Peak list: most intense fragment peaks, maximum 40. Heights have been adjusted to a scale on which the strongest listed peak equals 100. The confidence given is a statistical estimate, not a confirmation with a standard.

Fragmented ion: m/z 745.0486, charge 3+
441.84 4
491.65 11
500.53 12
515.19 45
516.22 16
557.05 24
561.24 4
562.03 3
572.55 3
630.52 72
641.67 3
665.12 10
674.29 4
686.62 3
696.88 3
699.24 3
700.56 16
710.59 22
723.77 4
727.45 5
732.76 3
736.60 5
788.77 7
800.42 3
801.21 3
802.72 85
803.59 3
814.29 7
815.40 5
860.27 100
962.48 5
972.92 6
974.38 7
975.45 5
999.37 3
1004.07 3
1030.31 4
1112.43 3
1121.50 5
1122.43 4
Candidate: [TMT6plex]-HYPVSSVIFC[Carbamidomethyl]ALDPQDR (prob. 99%)
Modifications: a TMT 6/10/11-plex tag on the N-terminus and carbamidomethylation on C10; Chemical formula: C97[13C]4H154N25[15N]O29S; Calculated mass: 2232.1200 Da; Cleavages seen: 6 of 16; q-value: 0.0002; Source protein: Tensin-3 (Tns3, Q5SSZ5); Position in protein: 1367-1383; Protein's organism: Mus musculus
Fragment matches:
441.84 4 ?
491.65 11 ?
500.53 12 b7^2
515.19 45 y4
516.22 16 y4+i
557.05 24 b8^2
561.24 4 y9^2
562.03 3 ?
572.55 3 ?
630.52 72 b9^2
641.67 3 ?
665.12 10 ?
674.29 4 ?
686.62 3 ?
696.88 3 ?
699.24 3 ?
700.56 16 ?
710.59 22 b10^2
723.77 4 ?
727.45 5 ?
732.76 3 ?
736.60 5 ?
788.77 7 ?
800.42 3 ?
801.21 3 ?
802.72 85 b12^2
803.59 3 ?
814.29 7 y7
815.40 5 ?
860.27 100 b13^2
962.48 5 ?
972.92 6 ?
974.38 7 y8
975.45 5 y8+i
999.37 3 ?
1004.07 3 ?
1030.31 4 ?
1112.43 3 ?
1121.50 5 y9
1122.43 4 y9+i

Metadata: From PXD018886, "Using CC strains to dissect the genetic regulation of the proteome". Sample from Mus musculus. Sample details: material: liver; strain: Collaborative Cross inbred strains (mixed); mixed: 10 Collaborative Cross mice of both sexes plus pooled reference channel. Enzyme used for proteolysis: trypsin. Recorded with CID fragmentation (instrument: Orbitrap Fusion Lumos). Fragment masses are of low resolution, good to about 0.5 m/z.